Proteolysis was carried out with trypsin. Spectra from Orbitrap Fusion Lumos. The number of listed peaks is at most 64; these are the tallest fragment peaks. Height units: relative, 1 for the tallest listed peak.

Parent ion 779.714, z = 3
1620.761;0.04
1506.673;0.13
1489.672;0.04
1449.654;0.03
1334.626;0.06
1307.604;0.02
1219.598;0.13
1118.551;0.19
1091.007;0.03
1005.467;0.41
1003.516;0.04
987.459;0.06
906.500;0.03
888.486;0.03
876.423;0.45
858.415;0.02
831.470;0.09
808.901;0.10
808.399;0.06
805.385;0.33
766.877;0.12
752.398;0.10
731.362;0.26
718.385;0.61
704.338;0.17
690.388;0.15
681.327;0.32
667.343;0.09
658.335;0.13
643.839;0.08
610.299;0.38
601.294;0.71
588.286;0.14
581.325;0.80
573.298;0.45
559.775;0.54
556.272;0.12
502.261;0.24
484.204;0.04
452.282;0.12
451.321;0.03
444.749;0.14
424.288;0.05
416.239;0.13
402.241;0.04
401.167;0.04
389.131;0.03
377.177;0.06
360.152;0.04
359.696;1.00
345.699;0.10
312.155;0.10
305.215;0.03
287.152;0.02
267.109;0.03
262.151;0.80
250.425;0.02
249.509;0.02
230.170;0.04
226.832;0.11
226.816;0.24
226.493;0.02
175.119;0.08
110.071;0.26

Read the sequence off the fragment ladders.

Precursor (3+) at m/z 779.714: neutral mass 2336.120 Da.

y ladder, read from the C-terminal end, beginning with water plus a proton (19.018):
y1 175.119: +156.101 = R
y2 262.151: +87.032 = S
y3 377.177: +115.026 = D
y5 573.298: +196.121 = a gap that fits P + V (order open)
y6 704.338: +131.040 = M
y7 805.385: +101.047 = T
y8 876.423: +71.038 = A
y9 1005.467: +129.044 = E
y(n) 1334.626: +329.159 = an unassigned stretch
y(n) 1449.654: +115.028 = D
y(n) 1506.673: +57.019 = G
Subtracting the last y ion from MH+: 830.45 = an unassigned stretch

b series from the N-terminal end, starting value H+ (1.007):
b1 452.282: +451.275 = F with the terminal +304.21
b2 581.325: +129.043 = E
b3 718.385: +137.060 = H
b4 831.470: +113.085 = L/I
b5 888.486: +57.016 = G
b6 1003.516: +115.030 = D
b7 1118.551: +115.035 = D
b8 1219.598: +101.047 = T

Given the precursor mass, the b ion at 1219.598 and the y ion at 1005.467 break bonds that are 113.07 apart: L/I

Sequence with mass gaps: (tmtpro)-FEHLGDDTLEATM<196.121>DSR. Mass does not tell L from I, so L stands for either.

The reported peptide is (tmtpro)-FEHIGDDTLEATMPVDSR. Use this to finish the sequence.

- PV: calculated 196.121, observed 196.121
Its calculated mass is 2336.128 Da, and the precursor gives 2336.120.

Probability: 99%
Peak annotations:
m/z 110.071: immonium H
m/z 175.119: y1
m/z 262.151: y2
m/z 267.109: int EH
m/z 287.152: y5 2+
m/z 305.215: tag ion
m/z 312.155: int PVD
m/z 359.696: b3 2+
m/z 360.152: y3-NH3
m/z 377.177: y3
m/z 389.131: int GDDT
m/z 401.167: int IGDD
m/z 416.239: b4 2+
m/z 424.288: a1
m/z 444.749: b5 2+
m/z 452.282: b1
m/z 502.261: b6 2+
m/z 556.272: y5-NH3
m/z 559.775: b7 2+
m/z 573.298: y5
m/z 581.325: b2
m/z 601.294: b8-H2O 2+
m/z 610.299: b8 2+
m/z 690.388: a3
m/z 704.338: y6
m/z 718.385: b3
m/z 731.362: b10 2+
m/z 766.877: b11 2+
m/z 805.385: y7
m/z 808.399: b12-H2O 2+
m/z 808.901: b12-H2O 2+ isotope
m/z 831.470: b4
m/z 858.415: y8-H2O
m/z 876.423: y8
m/z 888.486: b5
m/z 987.459: y9-H2O
m/z 1003.516: b6
m/z 1005.467: y9
m/z 1118.551: b7
m/z 1219.598: b8
m/z 1334.626: y12
m/z 1449.654: y13
m/z 1506.673: y14